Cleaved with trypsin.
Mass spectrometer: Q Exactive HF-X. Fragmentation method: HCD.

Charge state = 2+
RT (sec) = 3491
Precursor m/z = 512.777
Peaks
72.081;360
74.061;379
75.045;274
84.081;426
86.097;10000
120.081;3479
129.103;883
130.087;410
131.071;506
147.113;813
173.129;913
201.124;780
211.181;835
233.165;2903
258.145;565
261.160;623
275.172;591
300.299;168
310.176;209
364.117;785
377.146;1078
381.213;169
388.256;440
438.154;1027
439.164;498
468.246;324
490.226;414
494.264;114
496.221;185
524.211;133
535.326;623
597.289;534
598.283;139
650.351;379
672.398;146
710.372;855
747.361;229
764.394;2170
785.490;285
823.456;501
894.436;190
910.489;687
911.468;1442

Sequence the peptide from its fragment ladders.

The precursor, m/z 512.777 with charge state 2+, has neutral mass 1023.539 Da.

y series, reading in from the C-terminus, initial value water plus a proton (19.018):
y1 147.113: +128.095 = K
y2 275.172: +128.059 = Q
y3 388.256: +113.084 = L/I
y4 535.326: +147.070 = F
y5 650.351: +115.025 = D
y6 764.394: +114.043 = N
y7 911.468: +147.074 = F
Whole peptide (MH+) minus the last y ion: 113.08 = L/I

Beginning at a proton (1.007), read the b ions from the N-terminus:
b2 261.160: +260.153 = a mass that would fit F + L/I
b4 490.226: +229.066 = a mass that would fit D + N

The sequence assigned to this spectrum is IFNDFLQK, and its computed mass is 1023.539 Da. The ladders do not distinguish L from I.

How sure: near certain, 99%
Assignments: {"K-NH3 immonium": 84.08, "L/I immonium": 86.10, "F immonium": 120.08, "y(1)-H2O": 129.10, "y(1)-NH3": 130.09, "y(1)": 147.11, "a(2)": 233.17, "y(2)-NH3": 258.15, "b(2)": 261.16, "y(2)": 275.17, "internal FND": 377.15, "y(3)": 388.26, "b(4)": 490.23, "internal FNDF": 524.21, "y(4)": 535.33, "y(5)": 650.35, "y(6)-NH3": 747.36, "y(6)": 764.39, "y(7)-NH3": 894.44, "y(7)": 911.47}